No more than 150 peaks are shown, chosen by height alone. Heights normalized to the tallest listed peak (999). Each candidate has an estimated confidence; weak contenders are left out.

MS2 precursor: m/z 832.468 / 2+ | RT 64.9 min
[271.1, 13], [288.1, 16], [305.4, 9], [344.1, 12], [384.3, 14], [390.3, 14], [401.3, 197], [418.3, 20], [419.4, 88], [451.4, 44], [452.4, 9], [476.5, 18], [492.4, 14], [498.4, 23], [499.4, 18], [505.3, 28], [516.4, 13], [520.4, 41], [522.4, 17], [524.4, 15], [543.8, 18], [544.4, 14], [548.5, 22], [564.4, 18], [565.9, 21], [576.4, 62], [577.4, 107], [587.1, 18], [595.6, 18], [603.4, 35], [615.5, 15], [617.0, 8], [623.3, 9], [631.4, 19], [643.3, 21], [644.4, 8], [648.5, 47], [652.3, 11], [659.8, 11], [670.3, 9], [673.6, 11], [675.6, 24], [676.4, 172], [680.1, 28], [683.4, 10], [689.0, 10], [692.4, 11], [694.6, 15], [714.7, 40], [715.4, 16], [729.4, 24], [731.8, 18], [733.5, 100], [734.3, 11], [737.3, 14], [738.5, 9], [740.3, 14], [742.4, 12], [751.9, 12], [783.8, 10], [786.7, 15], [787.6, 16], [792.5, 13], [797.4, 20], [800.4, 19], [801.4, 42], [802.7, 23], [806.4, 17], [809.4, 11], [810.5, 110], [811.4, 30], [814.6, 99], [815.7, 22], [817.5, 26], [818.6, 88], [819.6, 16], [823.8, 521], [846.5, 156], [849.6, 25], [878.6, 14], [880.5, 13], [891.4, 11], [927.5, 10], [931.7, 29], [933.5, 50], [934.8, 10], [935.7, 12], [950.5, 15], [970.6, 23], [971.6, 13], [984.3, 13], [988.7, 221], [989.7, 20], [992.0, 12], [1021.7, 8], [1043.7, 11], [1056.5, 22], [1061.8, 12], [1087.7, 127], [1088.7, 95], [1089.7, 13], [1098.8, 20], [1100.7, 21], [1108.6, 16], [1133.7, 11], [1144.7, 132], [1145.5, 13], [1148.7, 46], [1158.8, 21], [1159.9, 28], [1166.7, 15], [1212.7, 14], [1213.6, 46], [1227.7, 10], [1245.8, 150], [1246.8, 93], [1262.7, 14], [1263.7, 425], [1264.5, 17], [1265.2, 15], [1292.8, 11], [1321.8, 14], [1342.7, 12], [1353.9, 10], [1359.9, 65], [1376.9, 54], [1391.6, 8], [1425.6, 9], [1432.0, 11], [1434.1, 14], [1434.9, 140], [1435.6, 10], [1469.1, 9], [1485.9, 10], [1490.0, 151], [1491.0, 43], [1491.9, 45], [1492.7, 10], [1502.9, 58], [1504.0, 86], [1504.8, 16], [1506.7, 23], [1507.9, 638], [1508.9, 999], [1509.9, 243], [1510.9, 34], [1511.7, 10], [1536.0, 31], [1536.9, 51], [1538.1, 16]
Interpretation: (tmtpro)-NTGVGLSQSDLLR - high, 99%
Mods: a TMTpro tag on the N-terminus | Formula: C64[13C]7H123N19[15N]2O24 | Share of listed intensity explained: 44% | Protein: DUF262 domain-containing protein (DEJ51_25515, A0A5P2DPW4) | Position in protein: 212-224 | Measured neutral mass: 1662.921 Da | Specificity: one end was not made by the enzyme
Explained peaks: 401.3 y3 | 603.4 y5 | 818.6 y7 | 931.7 y8 | 988.7 y9 | 1087.7 y10 | 1144.7 y11 | 1245.8 y12 | 419.4 b1 | 520.4 b2 | 577.4 b3 | 676.4 b4 | 733.5 b5 | 846.5 b6 | 933.5 b7 | 1148.7 b9 | 1263.7 b10 | 1376.9 b11 | 1490.0 b12 | 498.4 y4-H2O | 801.4 y7-NH3 | 970.6 y9-H2O | 1359.9 b11-NH3 | 648.5 a4 | 823.8 p-H2O^2 | 734.3 b5 13C | 819.6 y7 13C | 989.7 y9 13C | 1088.7 y10 13C | 1145.5 y11 13C | 1246.8 y12 13C | 1491.0 b12 13C

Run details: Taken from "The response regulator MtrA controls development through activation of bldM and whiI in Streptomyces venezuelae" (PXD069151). The sample material stems from Streptomyces venezuelae. Sample details: strain: NRRL B-65442; material: mycelium from agar colonies; time: 5 days; mixed channels: wild type and mtrA deletion, each on MYM agar and R2YE agar; genome: NZ_CP018074.1. Digestion enzyme: trypsin. Recorded with CID fragmentation (instrument: Orbitrap Eclipse). Low-resolution MS/MS; allow 0.5 m/z on fragment masses.